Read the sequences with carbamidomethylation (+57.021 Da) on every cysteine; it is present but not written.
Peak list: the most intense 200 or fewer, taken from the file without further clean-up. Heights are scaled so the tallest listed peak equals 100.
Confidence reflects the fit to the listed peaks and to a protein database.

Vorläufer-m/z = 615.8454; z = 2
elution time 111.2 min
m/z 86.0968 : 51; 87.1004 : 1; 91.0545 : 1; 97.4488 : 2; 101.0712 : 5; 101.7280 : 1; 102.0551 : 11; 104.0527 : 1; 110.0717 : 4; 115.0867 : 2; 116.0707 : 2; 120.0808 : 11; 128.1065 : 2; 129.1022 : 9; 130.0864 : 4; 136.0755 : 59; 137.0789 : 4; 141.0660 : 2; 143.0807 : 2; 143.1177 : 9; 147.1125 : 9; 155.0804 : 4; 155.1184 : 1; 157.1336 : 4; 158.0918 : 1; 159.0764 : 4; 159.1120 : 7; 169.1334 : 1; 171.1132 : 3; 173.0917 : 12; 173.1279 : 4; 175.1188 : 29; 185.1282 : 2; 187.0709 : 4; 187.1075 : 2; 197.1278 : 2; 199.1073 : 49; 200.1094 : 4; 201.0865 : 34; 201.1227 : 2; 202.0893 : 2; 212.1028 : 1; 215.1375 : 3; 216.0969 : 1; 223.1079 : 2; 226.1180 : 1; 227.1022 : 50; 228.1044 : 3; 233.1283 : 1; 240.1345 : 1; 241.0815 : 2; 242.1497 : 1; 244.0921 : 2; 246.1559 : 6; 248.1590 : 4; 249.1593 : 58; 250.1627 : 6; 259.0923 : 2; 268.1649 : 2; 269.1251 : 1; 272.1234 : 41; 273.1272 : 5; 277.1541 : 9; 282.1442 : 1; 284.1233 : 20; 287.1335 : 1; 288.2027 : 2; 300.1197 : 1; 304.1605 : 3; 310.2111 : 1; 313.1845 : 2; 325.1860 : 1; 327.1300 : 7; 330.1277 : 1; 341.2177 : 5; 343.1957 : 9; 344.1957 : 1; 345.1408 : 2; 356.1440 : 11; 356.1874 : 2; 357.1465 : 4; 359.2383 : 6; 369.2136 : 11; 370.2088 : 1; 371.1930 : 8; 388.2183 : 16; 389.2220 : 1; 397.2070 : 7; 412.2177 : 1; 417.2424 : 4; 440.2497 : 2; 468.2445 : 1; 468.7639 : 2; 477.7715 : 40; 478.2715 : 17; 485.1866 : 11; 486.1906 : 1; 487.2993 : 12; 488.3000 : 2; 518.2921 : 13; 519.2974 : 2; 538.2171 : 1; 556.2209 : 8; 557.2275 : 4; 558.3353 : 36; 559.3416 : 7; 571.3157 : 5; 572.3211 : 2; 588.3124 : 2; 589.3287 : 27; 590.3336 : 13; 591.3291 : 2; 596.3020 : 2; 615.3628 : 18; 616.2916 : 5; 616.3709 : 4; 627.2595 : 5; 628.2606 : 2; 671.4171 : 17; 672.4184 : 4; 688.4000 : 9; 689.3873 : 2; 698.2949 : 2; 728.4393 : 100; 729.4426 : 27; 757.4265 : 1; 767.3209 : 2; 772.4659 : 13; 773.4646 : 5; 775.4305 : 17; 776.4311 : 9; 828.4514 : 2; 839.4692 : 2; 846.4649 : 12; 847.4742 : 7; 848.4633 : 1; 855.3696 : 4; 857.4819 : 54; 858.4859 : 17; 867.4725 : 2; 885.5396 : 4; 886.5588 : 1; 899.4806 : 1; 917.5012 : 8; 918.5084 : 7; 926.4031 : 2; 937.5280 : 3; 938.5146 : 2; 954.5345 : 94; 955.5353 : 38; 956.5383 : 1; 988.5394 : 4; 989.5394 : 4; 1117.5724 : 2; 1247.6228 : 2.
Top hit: LYPEGLAQLAR, probability 99%
PTMs: none; Calculated mass: 1229.6768 Da; Precursor error: -0.5 ppm; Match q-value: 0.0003; Residues whose order the peaks leave open: L1-Y2
Marked peaks:
86.0968 → imm. L/I
87.1004 → imm. L/I+i
101.0712 → imm. Q
102.0551 → imm. E
136.0755 → imm. Y
137.0789 → imm. Y+i
143.1177 → internal GL-CO
157.1336 → internal LA-CO
158.0918 → y1-NH3
159.0764 → internal EG-CO
171.1132 → internal GL
175.1188 → y1
185.1282 → internal LA
187.0709 → internal EG
199.1073 → internal PE-CO
200.1094 → internal PE-CO+i
227.1022 → internal PE
228.1044 → internal PE+i
242.1497 → internal QL
246.1559 → y2
249.1593 → a2
250.1627 → a2+i
277.1541 → b2
284.1233 → internal PEG
313.1845 → internal LAQ
359.2383 → y3
370.2088 → internal GLAQ
371.1930 → internal EGLA
397.2070 → internal PEGL
468.2445 → internal PEGLA
468.7639 → y9-H2O²⁺
477.7715 → y9²⁺
478.2715 → y9²⁺+i
487.2993 → y4
488.3000 → y4+i
558.3353 → y5
559.3416 → y5+i
596.3020 → internal PEGLAQ
671.4171 → y6
672.4184 → y6+i
728.4393 → y7
729.4426 → y7+i
839.4692 → y8-H2O
857.4819 → y8
858.4859 → y8+i
954.5345 → y9
955.5353 → y9+i
956.5383 → y9+2i

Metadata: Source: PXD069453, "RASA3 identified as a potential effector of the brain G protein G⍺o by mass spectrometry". In terms of species, the sample is from Mus musculus. Experimental condition: material: whole brain lysate immunoprecipitate; treatment: anti-Gαo IP, GDP; dose: 100 µM nucleotide; extract: gel plug in-gel tryptic digest. The enzyme used for digestion was trypsin. The instrument in this experiment was Q Exactive Plus.